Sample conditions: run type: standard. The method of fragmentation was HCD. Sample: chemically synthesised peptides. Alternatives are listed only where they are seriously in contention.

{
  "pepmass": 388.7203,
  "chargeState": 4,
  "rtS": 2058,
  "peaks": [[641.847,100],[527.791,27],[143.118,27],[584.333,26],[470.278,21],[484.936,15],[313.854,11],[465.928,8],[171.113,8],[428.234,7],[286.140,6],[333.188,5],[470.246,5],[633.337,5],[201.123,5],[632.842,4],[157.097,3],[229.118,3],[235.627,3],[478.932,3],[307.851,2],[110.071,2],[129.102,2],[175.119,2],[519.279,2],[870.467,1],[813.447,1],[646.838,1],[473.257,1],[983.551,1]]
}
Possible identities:
- VGLDIDSRLIHSAR, 99%
Mods: none; Elemental formula: C66H114N22O21; Theoretical neutral mass: 1550.8529 Da; Error: -0.5 ppm; Intensity explained: 97%; Measured neutral mass: 1550.852 Da; Order not fixed by the main ion series: S7-I10, S12-A13
Assignments: 175.119 y1, 333.188 y3, 470.246 y4, 235.627 y4^2, 470.278 y8^2, 313.854 y8^3, 527.791 y9^2, 584.333 y10^2, 641.847 y11^2, 428.234 y11^3, 465.928 y12^3, 484.936 y13^3, 157.097 b2, 519.279 y9-NH3^2, 632.842 y11-H2O^2, 633.337 y11-NH3^2, 129.102 a2, 143.118 int. GL-CO, 171.113 int. GL, 201.123 int. LD-CO, 229.118 int. LD, 286.140 int. GLD, 110.071 H immonium